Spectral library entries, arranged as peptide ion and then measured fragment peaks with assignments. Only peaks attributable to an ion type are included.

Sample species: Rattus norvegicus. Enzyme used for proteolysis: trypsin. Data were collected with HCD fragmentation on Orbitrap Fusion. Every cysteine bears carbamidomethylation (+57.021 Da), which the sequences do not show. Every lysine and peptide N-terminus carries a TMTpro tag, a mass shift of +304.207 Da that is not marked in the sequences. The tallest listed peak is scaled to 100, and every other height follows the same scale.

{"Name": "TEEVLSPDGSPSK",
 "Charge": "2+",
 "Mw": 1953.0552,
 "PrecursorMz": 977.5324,
 "mz": [305.214,378.266,406.262,451.319,507.309,535.304,538.351,635.404,636.351,664.346,722.436,735.420,761.446,763.415,779.457,848.504,876.499,894.484,935.534,945.520,963.530,964.533,969.030,973.527,991.537,1078.568,1175.610,1176.614,1191.653,1192.655,1319.659],
 "intensity": [29,4,24,43,5,23,5,100,12,67,10,12,4,64,47,4,43,5,6,9,27,28,6,4,44,14,8,11,7,8,4],
 "ann": ["intact tag","a1","b1","y1","a2","b2","y2","y3","a3","b3","y4","a4","y5-H2O","b4","y5","a5","b5","y6","a6","b6-H2O","b6","b6+i","precursor-NH3(2+)","y7-H2O","y7","y8","b8","b8+i","y9","y9+i","b10"]}
Confidence: 0.99

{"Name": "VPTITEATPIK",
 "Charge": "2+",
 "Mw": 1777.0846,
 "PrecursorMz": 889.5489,
 "mz": [171.113,181.097,199.108,294.181,302.135,305.214,312.192,376.288,403.182,404.283,413.239,451.320,542.282,564.404,574.388,602.383,613.319,643.446,661.456,687.472,697.457,715.467,762.504,816.516,833.541,945.558,962.584,1016.594,1063.631,1099.632,1117.641,1176.716,1356.804,1374.815],
 "intensity": [2,3,4,4,2,34,3,53,2,100,3,35,4,3,3,8,5,1,66,3,1,5,14,2,7,4,3,5,6,2,6,2,3,11],
 "ann": ["int(PT-CO)","int(PT-H2O)","int(PT)","int(PTI-H2O)","int(TEA)","intact tag","int(PTI)","a1","int(TEAT)","b1","int(PTIT)","y1","int(PTITE)","y2","a3","b3","int(PTITEA)","y3-H2O","y3","a4","b4-H2O","b4","y4","b5","y5","b6","y6","b7","y7","b8-H2O","b8","y8","y10-H2O","y10"]}
Confidence: 0.99

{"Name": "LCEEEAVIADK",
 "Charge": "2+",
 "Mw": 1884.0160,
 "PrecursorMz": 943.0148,
 "mz": [290.080,305.214,390.303,418.298,419.123,451.320,548.166,550.334,566.346,578.329,637.383,679.376,707.371,750.467,808.419,832.509,836.414,849.536,903.546,920.572,934.009,937.461,965.456,1008.499,1036.493,1049.615,1107.567,1135.561,1178.658,1248.645,1319.685,1434.710,1467.729],
 "intensity": [4,47,30,60,4,100,4,7,28,17,46,7,19,33,7,10,25,17,14,14,5,10,50,5,62,6,7,54,5,21,7,11,5],
 "ann": ["int(CE)","intact tag","a1","b1","int(CEE)","y1","int(CEEE)","a2","y2","b2","y3","a3","b3","y4","a4","y5-NH3","b4","y5","y6-NH3","y6","precursor-H2O(2+)","a5","b5","a6","b6","y7","a7","b7","y8","b8","b9","b10","y10"]}
Confidence: 0.99

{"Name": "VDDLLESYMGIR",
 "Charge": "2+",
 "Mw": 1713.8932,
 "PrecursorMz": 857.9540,
 "mz": [136.076,143.118,158.092,171.113,175.119,223.108,243.134,251.103,271.176,288.203,305.214,312.155,328.198,330.166,344.145,345.224,352.132,376.288,404.283,439.164,457.229,459.238,476.265,519.310,634.336,639.328,708.349,726.360,747.420,848.948,855.403,860.505,968.487,989.547,1058.568,1076.579,1081.571,1179.573,1196.597,1221.633,1294.601,1311.625],
 "intensity": [21,10,15,5,66,5,7,4,9,6,23,6,15,4,9,13,4,22,29,5,6,13,12,24,52,12,4,67,40,5,12,20,14,13,14,11,100,5,61,4,4,19],
 "ann": ["immonium Y","int(GI-CO)","y1-NH3","int(GI)","y1","int(SY-CO)","int(LE)","int(SY)","y2-NH3","y2","intact tag","int(LES-H2O)","y3-NH3","int(LES)","int(DDL)","y3","int(YMG)","a1","b1","int(SYMG)","int(DDLL)","y4-NH3","y4","b2","b3","y5","y6-H2O","y6","b4","precursor-H2O(2+)","y7","b5","y8","b6","b7-H2O","b7","y9","y10-NH3","y10","b8-H2O","y11-NH3","y11"]}
Confidence: 0.99